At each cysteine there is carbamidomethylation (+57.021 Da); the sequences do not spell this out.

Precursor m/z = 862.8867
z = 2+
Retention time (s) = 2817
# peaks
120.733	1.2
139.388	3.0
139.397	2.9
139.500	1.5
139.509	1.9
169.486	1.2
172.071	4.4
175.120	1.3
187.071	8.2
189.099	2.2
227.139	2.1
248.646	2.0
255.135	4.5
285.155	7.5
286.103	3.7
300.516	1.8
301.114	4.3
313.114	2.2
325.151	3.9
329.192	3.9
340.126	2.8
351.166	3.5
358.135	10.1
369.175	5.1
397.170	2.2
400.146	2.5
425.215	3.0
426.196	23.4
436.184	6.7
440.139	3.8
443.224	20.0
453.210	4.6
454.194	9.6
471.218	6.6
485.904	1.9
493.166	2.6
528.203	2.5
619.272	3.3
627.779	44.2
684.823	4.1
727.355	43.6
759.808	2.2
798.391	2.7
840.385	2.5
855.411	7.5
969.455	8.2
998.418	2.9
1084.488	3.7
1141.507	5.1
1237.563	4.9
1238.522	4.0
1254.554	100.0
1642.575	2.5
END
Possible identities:
#1 GENGLP[+15.9949]GDNGAP[+15.9949]GPMGPR (prob. 0.70)
#2 GENGLP[+15.9949]GDNGAPGPM[+15.9949]GPR (prob. 0.15)
These differ only in where the modification sits.
Organism: Mus musculus | Precursor neutral mass: 1723.759 Da
Marked peaks for the first candidate:
* 175.120 = y1
* 329.192 = y3
* 727.355 = y7
* 798.391 = y8
* 855.411 = y9
* 969.455 = y10
* 1084.488 = y11
* 1141.507 = y12
* 1254.554 = y13
* 627.779 = y13²⁺
* 187.071 = b2
* 301.114 = b3
* 358.135 = b4
* 471.218 = b5
* 998.418 = b11
* 619.272 = y13-NH3²⁺
* 340.126 = b4-H2O
* 453.210 = b5-H2O
* 454.194 = b5-NH3
* 443.224 = a5
* 172.071 = NG internal
* 227.139 = LP[+15.9949] internal
* 285.155 = NGL internal
* 286.103 = P[+15.9949]GD internal
* 400.146 = P[+15.9949]GDN internal
* 528.203 = P[+15.9949]GDNGA internal

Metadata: organism=Mus musculus. Recorded for this sample: material: retina; genotype: Pde6b rd10 homozygous; health: retinitis pigmentosa model; time: postnatal day 38; setting: dark rearing to postnatal day 28, then cyclic light rearing for 9 days; sex: female. Digestion of the proteins employed trypsin. Measured on Q Exactive (HCD).